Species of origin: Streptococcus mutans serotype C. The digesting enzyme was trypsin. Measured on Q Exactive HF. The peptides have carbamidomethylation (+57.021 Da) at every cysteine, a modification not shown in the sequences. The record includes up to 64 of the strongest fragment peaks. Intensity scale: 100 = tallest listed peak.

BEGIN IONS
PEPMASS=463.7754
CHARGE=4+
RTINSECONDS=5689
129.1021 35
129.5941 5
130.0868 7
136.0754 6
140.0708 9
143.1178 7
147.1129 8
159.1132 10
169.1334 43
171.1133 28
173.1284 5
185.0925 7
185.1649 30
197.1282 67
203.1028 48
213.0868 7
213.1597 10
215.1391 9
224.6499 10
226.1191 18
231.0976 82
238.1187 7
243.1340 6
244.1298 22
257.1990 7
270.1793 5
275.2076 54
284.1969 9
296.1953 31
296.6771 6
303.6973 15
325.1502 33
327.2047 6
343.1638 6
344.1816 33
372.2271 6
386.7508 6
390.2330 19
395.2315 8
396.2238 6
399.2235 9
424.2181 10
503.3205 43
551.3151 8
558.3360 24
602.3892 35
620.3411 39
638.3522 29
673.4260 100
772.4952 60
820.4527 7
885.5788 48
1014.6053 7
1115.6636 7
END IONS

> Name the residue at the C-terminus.
Lysine (K)

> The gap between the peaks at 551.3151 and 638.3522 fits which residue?
gap=87.0371; residue=serine (S); residue mass=87.0320

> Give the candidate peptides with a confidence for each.
VPVPTGSVTELVAVLDKK (98%)

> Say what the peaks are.
147.1129 y1; 275.2076 y2; 390.2330 y3; 503.3205 y4; 602.3892 y5; 673.4260 y6; 772.4952 y7; 386.7508 y7²⁺; 885.5788 y8; 1014.6053 y9; 1115.6636 y10; 558.3360 y10²⁺; 197.1282 b2; 296.1953 b3; 551.3151 b6; 638.3522 b7; 129.1021 y1-H2O; 130.0868 y1-NH3; 257.1990 y2-H2O; 129.5941 y2-NH3²⁺; 372.2271 y3-H2O; 620.3411 b7-H2O; 820.4527 b9-H2O; 169.1334 a2; 143.1178 int. VA-CO; 171.1133 int. VA; 185.1649 int. LV-CO; 203.1028 int. TE-CO; 213.0868 int. TE-H2O; 213.1597 int. LV; 215.1391 int. EL-CO; 231.0976 int. TE; 243.1340 int. EL; 244.1298 int. DK; 270.1793 int. VAV; 284.1969 int. LVA; 343.1638 int. PTGS; 344.1816 int. TEL; 395.2315 int. PVPT; 399.2235 int. AVLD

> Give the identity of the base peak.
At m/z 673.4260 the ion is y6, which denotes the last 6 residues (AVLDKK), charge 1+.